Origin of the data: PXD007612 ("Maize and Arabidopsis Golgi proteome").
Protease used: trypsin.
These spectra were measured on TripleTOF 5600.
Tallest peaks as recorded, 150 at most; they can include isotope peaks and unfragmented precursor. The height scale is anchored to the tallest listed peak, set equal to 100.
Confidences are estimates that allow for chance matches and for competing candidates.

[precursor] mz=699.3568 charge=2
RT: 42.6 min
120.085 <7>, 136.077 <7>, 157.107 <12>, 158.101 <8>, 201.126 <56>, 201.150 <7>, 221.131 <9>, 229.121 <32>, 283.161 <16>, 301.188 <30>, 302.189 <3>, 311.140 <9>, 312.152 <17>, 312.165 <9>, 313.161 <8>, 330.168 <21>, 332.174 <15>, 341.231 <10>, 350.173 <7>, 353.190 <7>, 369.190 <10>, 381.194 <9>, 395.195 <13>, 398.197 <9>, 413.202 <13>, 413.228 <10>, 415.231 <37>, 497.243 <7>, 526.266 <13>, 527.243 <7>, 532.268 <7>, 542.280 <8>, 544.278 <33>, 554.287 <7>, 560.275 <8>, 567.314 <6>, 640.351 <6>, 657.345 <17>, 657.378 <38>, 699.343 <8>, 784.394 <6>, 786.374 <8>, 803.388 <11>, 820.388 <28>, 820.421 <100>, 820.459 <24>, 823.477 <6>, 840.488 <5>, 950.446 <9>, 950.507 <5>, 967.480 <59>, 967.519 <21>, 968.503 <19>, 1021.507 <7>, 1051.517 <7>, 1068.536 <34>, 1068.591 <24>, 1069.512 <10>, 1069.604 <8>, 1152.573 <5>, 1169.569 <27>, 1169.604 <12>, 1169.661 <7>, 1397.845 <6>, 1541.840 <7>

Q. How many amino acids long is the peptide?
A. It contains 12 residues.

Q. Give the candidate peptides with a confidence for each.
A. DLTTFYLENGPK
Match probability: 0.99

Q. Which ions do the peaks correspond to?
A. 136.08: immonium Y | 201.13: a(2) | 229.12: b(2) | 301.19: y(3) | 302.19: y(3) isotope | 311.14: int FY | 312.15: b(3)-H2O | 330.17: b(3) | 350.17: int TTF | 398.20: y(4)-NH3 | 413.20: b(4)-H2O | 415.23: y(4) | 526.27: y(5)-H2O | 527.24: y(5)-NH3 | 544.28: y(5) | 560.28: b(5)-H2O | 640.35: y(6)-NH3 | 657.35: y(6) | 699.34: prec²⁺ | 803.39: y(7)-NH3 | 820.42: y(7) | 950.45: y(8)-NH3 | 967.48: y(8) | 1051.52: y(9)-NH3 | 1068.54: y(9) | 1152.57: y(10)-NH3 | 1169.57: y(10)

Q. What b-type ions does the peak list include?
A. b2 and b3.

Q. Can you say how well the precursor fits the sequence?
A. That is an error of +8.3 ppm, since the calculated m/z is 699.3510.